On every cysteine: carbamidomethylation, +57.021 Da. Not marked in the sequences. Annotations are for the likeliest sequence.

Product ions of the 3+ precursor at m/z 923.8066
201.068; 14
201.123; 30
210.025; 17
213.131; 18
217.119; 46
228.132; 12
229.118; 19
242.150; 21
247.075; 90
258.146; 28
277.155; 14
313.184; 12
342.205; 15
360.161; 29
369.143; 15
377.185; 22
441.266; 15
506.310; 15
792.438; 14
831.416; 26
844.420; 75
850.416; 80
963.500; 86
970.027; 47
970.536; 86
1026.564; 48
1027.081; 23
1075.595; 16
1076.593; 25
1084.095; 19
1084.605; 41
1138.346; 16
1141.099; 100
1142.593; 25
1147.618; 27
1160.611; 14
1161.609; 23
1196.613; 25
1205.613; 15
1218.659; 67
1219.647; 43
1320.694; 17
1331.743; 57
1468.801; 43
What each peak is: y22++ = 1141.10 | b2 = 247.08 | y9 = 963.50 | y19++ iso1 = 970.54 | y8 = 850.42 | y12 = 1218.66 | y13 = 1331.74 | y20++ = 1026.56 | y19++ = 970.03 | y14 = 1468.80 | y21++ iso1 = 1084.61 | internal-TV = 201.12 | b3 = 360.16 | y2-H2O = 258.15 | y11 = 1147.62 | y10 = 1076.59 | y23-NH3++ = 1196.61 | internal-LQ = 242.15 | internal-DL = 229.12 | y21++ = 1084.10
Match: MDLQNDLGQTALHLAAILGETSTVEK at M+1
Confidence: 0.50
Close rivals: MDLQ(+0.98)NDLGQTALHLAAILGETSTVEK (prob. 0.30); MDLQN(+0.98)DLGQTALHLAAILGETSTVEK (prob. 0.05)
Observed mass: 2768.398 Da (M+1 peak)

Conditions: This sample is of Homo sapiens origin. Recorded for this sample: material: lung tissue; clinical group: lung adenocarcinoma tumor; method: nanoLC-MS/MS, Q Exactive Plus, data-dependent, label-free. Fragmentation type: HCD.